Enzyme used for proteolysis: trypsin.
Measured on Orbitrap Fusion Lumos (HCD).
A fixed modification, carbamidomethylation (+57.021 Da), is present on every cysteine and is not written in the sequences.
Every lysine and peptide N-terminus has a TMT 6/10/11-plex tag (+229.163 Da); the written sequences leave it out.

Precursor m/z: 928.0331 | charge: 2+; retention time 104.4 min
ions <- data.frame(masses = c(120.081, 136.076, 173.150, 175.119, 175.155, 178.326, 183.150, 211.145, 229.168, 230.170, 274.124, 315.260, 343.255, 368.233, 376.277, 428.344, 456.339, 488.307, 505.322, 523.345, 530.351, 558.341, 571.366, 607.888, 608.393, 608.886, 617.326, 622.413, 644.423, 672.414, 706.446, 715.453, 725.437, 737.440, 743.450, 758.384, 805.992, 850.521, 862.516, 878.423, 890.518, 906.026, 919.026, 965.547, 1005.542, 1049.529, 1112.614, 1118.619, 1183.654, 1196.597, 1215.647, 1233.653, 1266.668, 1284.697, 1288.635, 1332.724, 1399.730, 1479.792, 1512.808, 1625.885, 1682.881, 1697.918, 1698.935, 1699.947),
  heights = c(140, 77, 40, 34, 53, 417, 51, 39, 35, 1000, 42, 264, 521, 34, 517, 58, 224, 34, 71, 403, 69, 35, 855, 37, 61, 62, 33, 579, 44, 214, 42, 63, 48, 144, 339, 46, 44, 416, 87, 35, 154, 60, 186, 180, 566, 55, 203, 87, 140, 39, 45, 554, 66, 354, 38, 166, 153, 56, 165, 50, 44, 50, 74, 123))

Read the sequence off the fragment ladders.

Charge 2+ and m/z 928.0331 put the neutral mass of the precursor at 1854.052 Da.

y series (read from the C-terminus; start 19.018, water plus a proton):
y1 376.277: +357.259 = K(+229.16)
y2 523.345: +147.068 = F
y3 622.413: +99.068 = V
y4 737.440: +115.027 = D
y5 850.521: +113.081 = L/I
y6 965.547: +115.026 = D
y7 1112.614: +147.067 = F
y8 1183.654: +71.040 = A
y9 1284.697: +101.043 = T
y10 1399.730: +115.033 = D
y11 1512.808: +113.078 = L/I
Subtract the last y ion from the whole peptide (MH+): 342.25 = L/I with the terminal +229.16

b series | from N-terminus | start H+ (1.007):
b1 343.255: +342.248 = L/I with the terminal +229.16
b2 456.339: +113.084 = L/I
b3 571.366: +115.027 = D
b4 672.414: +101.048 = T
b5 743.450: +71.036 = A
b6 890.518: +147.068 = F
b7 1005.542: +115.024 = D
b8 1118.619: +113.077 = L/I
b9 1233.653: +115.034 = D
b10 1332.724: +99.071 = V
b11 1479.792: +147.068 = F
Delta (MH+ - H2O - last b): 357.26 = K(+229.16)

So the match is LLDTAFDLDVFK, and its mass works out to 1854.054 Da. These steps cannot tell L from I.

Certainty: 99%
Peaks accounted for:
- 120.081: imm F
- 230.170: intact tag
- 315.260: a1
- 343.255: b1
- 376.277: y1
- 428.344: a2
- 456.339: b2
- 523.345: y2
- 571.366: b3
- 622.413: y3
- 672.414: b4
- 715.453: a5
- 725.437: b5-H2O
- 737.440: y4
- 743.450: b5
- 850.521: y5
- 890.518: b6
- 919.026: parent-H2O²⁺
- 965.547: y6
- 1005.542: b7
- 1112.614: y7
- 1118.619: b8
- 1183.654: y8
- 1215.647: b9-H2O
- 1233.653: b9
- 1284.697: y9
- 1332.724: b10
- 1399.730: y10
- 1479.792: b11
- 1512.808: y11